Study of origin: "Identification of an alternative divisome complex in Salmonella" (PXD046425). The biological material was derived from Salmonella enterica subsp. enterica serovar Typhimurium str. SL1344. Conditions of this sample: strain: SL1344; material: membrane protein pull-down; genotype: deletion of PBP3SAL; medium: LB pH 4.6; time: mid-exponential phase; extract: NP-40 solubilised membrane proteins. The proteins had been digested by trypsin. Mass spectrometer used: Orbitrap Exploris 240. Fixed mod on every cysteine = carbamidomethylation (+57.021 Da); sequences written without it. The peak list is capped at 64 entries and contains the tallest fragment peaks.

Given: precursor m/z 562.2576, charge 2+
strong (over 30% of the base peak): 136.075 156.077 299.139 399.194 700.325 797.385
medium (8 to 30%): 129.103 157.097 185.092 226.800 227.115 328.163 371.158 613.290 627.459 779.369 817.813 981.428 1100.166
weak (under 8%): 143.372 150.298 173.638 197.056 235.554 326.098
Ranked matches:
1. YYPSGEVTAH (0.99)
Modifications: none; Formula: C51H70N12O17; Monoisotopic mass: 1122.4982 Da; Precursor error: +2.2 ppm; Backbone bonds with an ion: 6 of 9; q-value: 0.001
Interpreted peaks:
imm. Y 136.075
a(2) 299.139
y(8) 797.385
y(7) 700.325
y(1) 156.077
y(8)^2 399.194
y(3) 328.163
internal PSGE 371.158
y(6) 613.290
y(8)-H2O 779.369
y(2) 227.115
internal PS 185.092
internal PS-CO 157.097